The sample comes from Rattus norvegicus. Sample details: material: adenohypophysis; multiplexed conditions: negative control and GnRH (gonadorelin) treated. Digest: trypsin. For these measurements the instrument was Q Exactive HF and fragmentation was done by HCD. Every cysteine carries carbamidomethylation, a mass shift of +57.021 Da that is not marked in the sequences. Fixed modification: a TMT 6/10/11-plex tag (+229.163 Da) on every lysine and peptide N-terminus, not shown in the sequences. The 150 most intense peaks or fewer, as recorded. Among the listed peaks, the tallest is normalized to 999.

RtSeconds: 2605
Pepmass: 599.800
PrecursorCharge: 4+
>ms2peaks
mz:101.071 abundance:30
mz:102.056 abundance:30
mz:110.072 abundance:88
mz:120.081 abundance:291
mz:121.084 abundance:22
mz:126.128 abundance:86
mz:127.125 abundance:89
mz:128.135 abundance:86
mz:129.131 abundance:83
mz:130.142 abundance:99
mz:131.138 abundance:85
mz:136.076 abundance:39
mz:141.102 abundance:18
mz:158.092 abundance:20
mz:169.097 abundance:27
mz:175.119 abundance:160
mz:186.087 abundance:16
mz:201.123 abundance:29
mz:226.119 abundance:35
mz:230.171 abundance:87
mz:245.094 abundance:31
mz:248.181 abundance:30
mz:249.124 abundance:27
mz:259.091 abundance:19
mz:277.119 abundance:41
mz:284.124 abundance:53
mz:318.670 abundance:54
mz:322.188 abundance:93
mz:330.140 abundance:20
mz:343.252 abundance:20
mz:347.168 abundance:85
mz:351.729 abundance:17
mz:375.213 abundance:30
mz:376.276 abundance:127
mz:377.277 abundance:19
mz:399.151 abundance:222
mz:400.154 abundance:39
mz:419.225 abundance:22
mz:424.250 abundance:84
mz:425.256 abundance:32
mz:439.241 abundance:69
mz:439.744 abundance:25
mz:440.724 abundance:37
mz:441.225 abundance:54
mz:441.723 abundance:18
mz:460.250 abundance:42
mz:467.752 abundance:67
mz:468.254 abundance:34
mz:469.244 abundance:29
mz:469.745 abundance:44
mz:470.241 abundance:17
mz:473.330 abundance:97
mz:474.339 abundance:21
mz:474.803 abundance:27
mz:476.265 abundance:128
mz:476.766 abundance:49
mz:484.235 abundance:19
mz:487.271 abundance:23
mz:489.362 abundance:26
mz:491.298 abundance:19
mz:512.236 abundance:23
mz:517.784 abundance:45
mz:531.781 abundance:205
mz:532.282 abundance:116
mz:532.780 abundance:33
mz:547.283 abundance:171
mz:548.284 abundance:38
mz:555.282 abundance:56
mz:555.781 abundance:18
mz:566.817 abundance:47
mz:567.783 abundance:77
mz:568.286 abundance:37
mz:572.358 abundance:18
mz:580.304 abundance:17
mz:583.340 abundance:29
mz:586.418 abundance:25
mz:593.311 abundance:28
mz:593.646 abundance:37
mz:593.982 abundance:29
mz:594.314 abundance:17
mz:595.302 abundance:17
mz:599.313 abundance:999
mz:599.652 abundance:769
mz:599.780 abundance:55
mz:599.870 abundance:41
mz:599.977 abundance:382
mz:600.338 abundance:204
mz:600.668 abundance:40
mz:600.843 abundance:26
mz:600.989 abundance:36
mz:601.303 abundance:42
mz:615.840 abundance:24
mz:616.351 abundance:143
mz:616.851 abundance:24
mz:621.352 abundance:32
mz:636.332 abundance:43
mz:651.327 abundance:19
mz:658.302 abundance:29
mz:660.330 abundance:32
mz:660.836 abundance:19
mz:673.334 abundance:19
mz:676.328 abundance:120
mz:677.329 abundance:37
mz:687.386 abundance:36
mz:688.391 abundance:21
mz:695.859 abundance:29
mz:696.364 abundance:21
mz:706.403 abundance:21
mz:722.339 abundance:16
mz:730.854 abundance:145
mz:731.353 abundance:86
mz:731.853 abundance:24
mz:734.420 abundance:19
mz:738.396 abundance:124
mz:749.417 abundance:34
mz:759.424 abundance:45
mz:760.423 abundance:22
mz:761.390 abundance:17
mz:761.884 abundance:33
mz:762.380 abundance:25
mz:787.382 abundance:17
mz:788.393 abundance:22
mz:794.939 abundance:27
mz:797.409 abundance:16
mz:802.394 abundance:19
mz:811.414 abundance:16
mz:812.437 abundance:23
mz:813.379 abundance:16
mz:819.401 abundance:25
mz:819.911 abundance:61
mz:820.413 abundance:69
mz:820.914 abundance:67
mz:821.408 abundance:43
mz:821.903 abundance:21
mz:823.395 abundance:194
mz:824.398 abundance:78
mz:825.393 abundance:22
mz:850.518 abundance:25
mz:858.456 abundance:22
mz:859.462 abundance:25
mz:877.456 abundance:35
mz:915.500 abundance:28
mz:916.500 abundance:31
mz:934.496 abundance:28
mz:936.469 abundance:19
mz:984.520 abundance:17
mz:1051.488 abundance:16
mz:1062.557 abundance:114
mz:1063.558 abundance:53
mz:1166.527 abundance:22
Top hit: GHPDLQGQPADDIFESIGDR (confidence 99%)
Chemical formula: C100[13C]4H159N28[15N]O36
Monoisotopic mass: 2395.1607 Da
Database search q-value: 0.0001
From protein: Protein ERGIC-53 (Lman1, Q62902)
Organism: Rattus norvegicus
Order taken from the database: G1-H2, P3-D4, G18-D19
Fragment ions: 120.081 -> F immonium | 399.151 -> PADD internal | 531.781 -> b8^2+ | 823.395 -> y7 | 547.283 -> y5 | 175.119 -> y1 | 730.854 -> b12^2+ | 676.328 -> y6 | 532.282 -> b8^2+ 13C | 1062.557 -> b8 | 130.142 -> reporter ion | 127.125 -> reporter ion | 110.072 -> H immonium | 230.171 -> intact tag | 126.128 -> reporter ion | 128.135 -> reporter ion | 731.353 -> b12^2+ 13C | 131.138 -> reporter ion | 347.168 -> y3 | 424.250 -> b2 | 129.131 -> reporter ion | 824.398 -> y7 13C | 439.241 -> b6^2+ | 467.752 -> b7^2+ | 318.670 -> b4^2+ | 1063.558 -> b8 13C | 284.124 -> PAD internal | 636.332 -> b4 | 460.250 -> y4 | 277.119 -> FE internal | 400.154 -> PADD internal 13C | 548.284 -> y5 13C | 677.329 -> y6 13C | 226.119 -> QP internal | 749.417 -> b5 | 468.254 -> b7^2+ 13C | 532.780 -> b8^2+ 13C2 | 425.256 -> b2 13C | 101.071 -> Q immonium | 102.056 -> E immonium | 375.213 -> b5^2+ | 201.123 -> SI internal | 934.496 -> b7 | 249.124 -> FE-28 internal | 169.097 -> PA internal | 859.462 -> b6-18 | 439.744 -> b6^2+ 13C | 731.853 -> b12^2+ 13C2 | 512.236 -> PADDI internal | 1166.527 -> y10 | 121.084 -> F immonium 13C | 158.092 -> y1-17 | 330.140 -> y3-17 | 936.469 -> y8 | 673.334 -> b11^2+ | 141.102 -> PA-28 internal | 580.304 -> b9^2+ | 595.302 -> precursor-18^4+ | 186.087 -> QG internal | 722.339 -> b12-17^2+